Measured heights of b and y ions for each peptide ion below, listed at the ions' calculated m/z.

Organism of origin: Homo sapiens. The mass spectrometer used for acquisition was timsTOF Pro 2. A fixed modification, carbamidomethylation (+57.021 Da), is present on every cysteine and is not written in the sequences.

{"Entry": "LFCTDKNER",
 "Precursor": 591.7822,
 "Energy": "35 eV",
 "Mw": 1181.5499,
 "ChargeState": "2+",
 "mass_to_charge": [546.30,922.40,418.20,762.37,1069.47,661.33],
 "ab": [1000,930,831,761,732,620],
 "assignment": ["y4","y7","y3","y6","y8","y5"]}

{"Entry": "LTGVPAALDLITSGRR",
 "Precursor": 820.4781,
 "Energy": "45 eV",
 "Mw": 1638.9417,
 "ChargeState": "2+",
 "mass_to_charge": [475.27,1269.73,371.23,917.52,838.47,576.32,1252.71,610.36,1064.64,1172.67,1465.84,802.49,1030.60,1101.64,689.41,272.16],
 "ab": [1000,1000,884,797,739,710,710,594,551,493,478,435,420,362,304,130],
 "assignment": ["y4","y12","b4","y8","b9","y5","b13","b7","b11","y11","b15","y7","y9","y10","y6","b3"]}

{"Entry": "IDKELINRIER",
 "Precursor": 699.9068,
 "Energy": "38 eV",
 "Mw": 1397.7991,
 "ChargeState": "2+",
 "mass_to_charge": [599.34,486.26,417.25,1224.69,913.56,1095.65,1042.60],
 "ab": [1000,910,850,810,800,500,380],
 "assignment": ["b5","b4","y3","b10","y7","b9","y8"]}

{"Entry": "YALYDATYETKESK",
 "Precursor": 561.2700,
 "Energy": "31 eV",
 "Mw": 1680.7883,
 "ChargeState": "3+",
 "mass_to_charge": [884.44,724.35,759.87,586.28,235.11,511.26,528.76,721.37,985.48,667.81,1056.52,491.28,1171.55,592.33,348.19,798.37,1334.61],
 "ab": [1000,937,846,825,818,748,706,706,665,594,545,497,469,385,378,364,238],
 "assignment": ["y7","y12 2+","y13 2+","y10 2+","b2","b4","y9 2+","y6","y8","y11 2+","y9","y4","y10","y5","b3","b7","y11"]}

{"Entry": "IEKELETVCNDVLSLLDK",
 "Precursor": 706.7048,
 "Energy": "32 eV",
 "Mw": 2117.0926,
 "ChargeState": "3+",
 "mass_to_charge": [688.42,608.80,638.33,588.80,394.25,471.76,551.78,575.34,262.14,1102.54,422.23,715.85,500.27,688.86,942.51,375.22,508.78,613.36,902.52,666.31,1003.01,488.31,742.40,1275.66,772.39,938.49,843.45,1176.59,1331.61,1376.71,787.49,1505.75,1016.56],
 "ab": [1000,959,837,663,640,604,529,518,477,465,459,459,453,448,442,424,401,395,378,360,355,343,337,285,279,279,238,192,192,157,145,116,64],
 "assignment": ["y6","b10 2+","y11 2+","y10 2+","y7 2+","b8 2+","b9 2+","y5","y2","b9","b7 2+","b12 2+","b4","y12 2+","b8","y3","y9 2+","b5","y8","b11 2+","y17 2+","y4","b6","y11","b13 2+","y16 2+","b7","y10","b11","y12","y7","y13","y9"]}

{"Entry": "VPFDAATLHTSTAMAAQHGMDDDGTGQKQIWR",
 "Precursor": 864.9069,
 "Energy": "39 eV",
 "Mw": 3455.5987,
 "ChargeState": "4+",
 "mass_to_charge": [872.40,594.81,1007.46,857.42,803.87,936.43,527.27,915.52,652.32,537.30,971.94,702.35,1253.07,858.49,954.46,1159.03,530.26,1077.49,757.87,1053.54,815.43,1514.73,474.28,1303.64,730.44,344.20,602.34,1202.54,459.22,1016.56,1192.52,952.49,656.83],
 "ab": [1000,893,726,720,643,637,601,560,530,524,524,500,464,417,417,399,393,393,387,357,339,333,327,303,286,280,274,238,220,220,202,119,65],
 "assignment": ["y15 2+","y10 2+","y18 2+","b17 2+","y14 2+","y16 2+","b10 2+","y7","y11 2+","y9 2+","y17 2+","b7","y23 2+","y6","b19 2+","y21 2+","b5","b21 2+","b15 2+","b10","b8","b15","y3","y11","y5","b3","y4","y22 2+","b4","y8","b23 2+","b9","b13 2+"]}

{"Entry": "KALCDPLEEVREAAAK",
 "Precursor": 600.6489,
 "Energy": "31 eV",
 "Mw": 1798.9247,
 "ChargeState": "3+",
 "mass_to_charge": [606.83,800.90,360.22,588.28,372.72,791.90,827.42,756.38,645.37,744.44,1327.69,1002.52,744.36,1056.50,664.35,836.42,798.42,685.33,489.27,656.34,873.48,473.25,1115.61,720.86,1212.66],
 "ab": [1000,939,924,886,795,727,682,636,629,591,530,515,508,500,485,462,447,394,379,326,326,318,311,303,182],
 "assignment": ["y11 2+","y14 2+","y4","b5","y7 2+","b14 2+","b15 2+","b13 2+","y6","y7","y12","y9","y13 2+","b9","y12 2+","y15 2+","b7","b6","y5","b11 2+","y8","b4","y10","b12 2+","y11"]}

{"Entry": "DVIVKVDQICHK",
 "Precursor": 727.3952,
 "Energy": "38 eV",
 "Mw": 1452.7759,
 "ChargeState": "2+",
 "mass_to_charge": [1027.54,328.19,800.37,654.42,284.17,427.26,1170.62,444.20,899.44,1126.60,897.50,685.35,769.45,1307.68,557.29,1010.59],
 "ab": [1000,894,877,664,656,647,615,598,590,467,434,320,271,229,74,74],
 "assignment": ["y8","b3","y6","b6","y2","b4","b10","y3","y7","y9","b8","y5","b7","b11","y4","b9"]}

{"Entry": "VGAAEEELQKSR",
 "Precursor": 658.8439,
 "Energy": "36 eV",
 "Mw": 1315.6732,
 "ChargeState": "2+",
 "mass_to_charge": [1018.52,390.25,228.13,631.39,799.38,1217.61,889.47,299.17,518.30,1089.55,1142.57,557.26,760.43,1160.59,686.30],
 "ab": [1000,843,833,759,759,741,704,685,676,667,537,435,389,259,83],
 "assignment": ["y8","y3","b3","y5","b8","y11","y7","b4","y4","y9","b11","b6","y6","y10","b7"]}

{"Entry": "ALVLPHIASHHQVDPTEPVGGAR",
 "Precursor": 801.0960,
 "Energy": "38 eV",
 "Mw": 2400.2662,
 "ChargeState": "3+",
 "mass_to_charge": [759.91,397.28,681.84,284.20,652.86,998.49,556.32,1003.00,786.41,883.46,1097.56,1225.62],
 "ab": [1000,813,645,626,561,448,421,327,206,84,84,84],
 "assignment": ["b14 2+","b4","y13 2+","b3","b12 2+","y10","y6","y19 2+","y8","y9","y11","y12"]}

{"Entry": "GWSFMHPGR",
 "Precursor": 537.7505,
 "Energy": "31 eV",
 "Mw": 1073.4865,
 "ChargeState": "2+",
 "mass_to_charge": [329.19,466.25,831.39,744.36,597.29,746.31,331.14,244.11,609.25,478.21],
 "ab": [1000,698,698,626,577,472,445,379,324,159],
 "assignment": ["y3","y4","y7","y6","y5","b6","b3","b2","b5","b4"]}

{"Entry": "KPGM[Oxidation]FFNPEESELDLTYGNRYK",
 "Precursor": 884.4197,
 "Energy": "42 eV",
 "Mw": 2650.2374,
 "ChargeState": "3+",
 "mass_to_charge": [1242.65,761.85,907.43,565.29,926.43,621.83,1522.69,1014.54,1037.99,1193.53,637.34,901.45,800.40,819.36,1064.49,1213.55,1129.56,468.23,430.21,838.39],
 "ab": [1000,933,891,807,807,782,782,773,689,630,613,605,588,513,504,479,471,395,386,260],
 "assignment": ["y10","b13 2+","y15 2+","y9 2+","b16 2+","y10 2+","b13","y8","y17 2+","b10","y5","y7","y6","b14 2+","b9","y20 2+","y9","b8 2+","b4","b7"]}

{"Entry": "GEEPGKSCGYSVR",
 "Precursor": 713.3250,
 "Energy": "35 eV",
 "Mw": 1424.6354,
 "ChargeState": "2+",
 "mass_to_charge": [274.19,361.22,1251.53,581.30,828.37,956.46],
 "ab": [1000,948,626,565,469,435],
 "assignment": ["y2","y3","b12","y5","y7","y8"]}

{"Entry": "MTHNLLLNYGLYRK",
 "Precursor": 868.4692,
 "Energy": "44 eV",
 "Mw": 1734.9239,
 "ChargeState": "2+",
 "mass_to_charge": [636.38,799.45,597.28,484.20,1026.57,710.37,303.21,466.28,1157.58,937.49,370.15,913.49,1270.66,1100.56,1252.74,1366.78,1139.66,823.45,579.36],
 "ab": [1000,551,540,500,477,460,455,455,438,409,369,358,352,295,295,210,176,136,119],
 "assignment": ["y5","y6","b5","b4","y8","b6","y2","y3","b10","b8","b3","y7","b11","b9","y10","y11","y9","b7","y4"]}